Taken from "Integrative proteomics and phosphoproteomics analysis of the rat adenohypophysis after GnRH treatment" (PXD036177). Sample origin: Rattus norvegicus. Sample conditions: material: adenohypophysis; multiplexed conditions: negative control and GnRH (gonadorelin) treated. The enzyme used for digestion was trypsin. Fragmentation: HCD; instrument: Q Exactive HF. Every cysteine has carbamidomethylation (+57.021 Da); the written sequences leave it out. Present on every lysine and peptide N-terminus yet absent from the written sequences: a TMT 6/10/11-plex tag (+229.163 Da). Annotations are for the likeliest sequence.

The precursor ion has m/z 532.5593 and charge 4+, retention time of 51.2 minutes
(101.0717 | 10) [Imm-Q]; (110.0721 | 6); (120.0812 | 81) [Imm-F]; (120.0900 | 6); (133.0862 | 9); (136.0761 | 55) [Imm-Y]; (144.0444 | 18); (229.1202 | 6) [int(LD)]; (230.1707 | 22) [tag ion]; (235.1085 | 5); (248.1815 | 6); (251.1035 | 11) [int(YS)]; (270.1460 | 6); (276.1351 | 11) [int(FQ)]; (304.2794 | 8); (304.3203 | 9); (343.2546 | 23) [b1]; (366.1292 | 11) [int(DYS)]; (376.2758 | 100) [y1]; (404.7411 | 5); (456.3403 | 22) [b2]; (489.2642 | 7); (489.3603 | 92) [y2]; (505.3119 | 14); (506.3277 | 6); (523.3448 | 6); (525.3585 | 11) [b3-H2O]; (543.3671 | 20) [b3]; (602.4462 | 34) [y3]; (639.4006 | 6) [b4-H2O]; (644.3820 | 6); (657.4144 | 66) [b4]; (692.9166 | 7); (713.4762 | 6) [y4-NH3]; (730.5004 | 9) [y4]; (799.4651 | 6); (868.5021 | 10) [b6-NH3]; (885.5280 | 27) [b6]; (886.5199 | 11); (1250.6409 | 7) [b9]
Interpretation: IISNLDYSDFQIIK, high, 99%
Elemental formula: C93[13C]8H161N19[15N]2O28
Matched intensity: 82%
Measured neutral mass: 2126.208 Da
Order taken from the database: L5-D6, Y7-D9